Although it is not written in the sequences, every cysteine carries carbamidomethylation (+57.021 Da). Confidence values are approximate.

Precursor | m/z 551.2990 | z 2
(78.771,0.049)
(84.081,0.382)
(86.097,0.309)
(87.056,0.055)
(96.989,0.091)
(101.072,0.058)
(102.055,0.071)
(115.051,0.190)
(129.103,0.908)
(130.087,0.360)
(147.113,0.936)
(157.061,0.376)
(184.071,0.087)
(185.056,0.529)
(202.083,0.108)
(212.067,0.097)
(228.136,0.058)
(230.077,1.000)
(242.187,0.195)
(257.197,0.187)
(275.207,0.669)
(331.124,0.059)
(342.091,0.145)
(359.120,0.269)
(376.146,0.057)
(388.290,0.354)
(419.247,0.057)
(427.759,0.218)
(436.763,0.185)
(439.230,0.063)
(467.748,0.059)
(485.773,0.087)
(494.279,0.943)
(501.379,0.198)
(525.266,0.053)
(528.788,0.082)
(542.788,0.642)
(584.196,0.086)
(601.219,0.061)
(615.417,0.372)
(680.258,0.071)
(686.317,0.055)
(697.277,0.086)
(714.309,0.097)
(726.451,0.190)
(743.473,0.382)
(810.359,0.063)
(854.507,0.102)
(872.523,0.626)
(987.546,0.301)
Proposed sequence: NN[Deamidated]EQNILKK - confident, 98%
Modifications: deamidation on N2 | Chemical formula: C46H80N14O17 | Monoisotopic mass: 1100.5826 Da | Precursor error: +0.8 ppm | Share of listed intensity explained: 85% | Bond coverage: 8 of 8 | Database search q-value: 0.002 | Neutral mass: 1100.583 Da | Stretches of unproven order: none
Peak identities:
84.081: Imm-K-NH3
86.097: Imm-L/I
87.056: a1
101.072: Imm-Q
102.055: Imm-E
129.103: y1-H2O
130.087: y1-NH3
147.113: y1
202.083: a2
212.067: b2-H2O
228.136: internal NI
230.077: b2
242.187: internal LK
257.197: y2-H2O
275.207: y2
331.124: a3
342.091: b3-NH3
359.120: b3
388.290: y3
427.759: y7-H2O^2+
436.763: y7^2+
494.279: y8^2+
501.379: y4
542.788: precursor-NH3^2+
584.196: b5-NH3
601.219: b5
615.417: y5
697.277: b6-NH3
714.309: b6
726.451: y6-NH3
743.473: y6
810.359: b7-NH3
854.507: y7-H2O
872.523: y7
987.546: y8

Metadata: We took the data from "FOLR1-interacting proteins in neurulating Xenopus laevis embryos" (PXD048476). Sample: Xenopus laevis. The study asks how folate receptor 1 (FOLR1) acts during neural tube formation beyond its role in folate transport. FOLR1 was immunoprecipitated from lysates of neurulating Xenopus laevis embryos, and the co-precipitated proteins were identified by LC-MS/MS. Control immunoprecipitations used anti-GFP antibody or normal rabbit IgG. Stage 16 embryo lysates; FOLR1 immunoprecipitation with cross-linked protein G beads; short SDS-PAGE run; in-gel trypsin digestion; nanoLC C18 separation on Q Exactive Plus; top 15 HCD data-dependent acquisition; X! Tandem search. Digest: trypsin.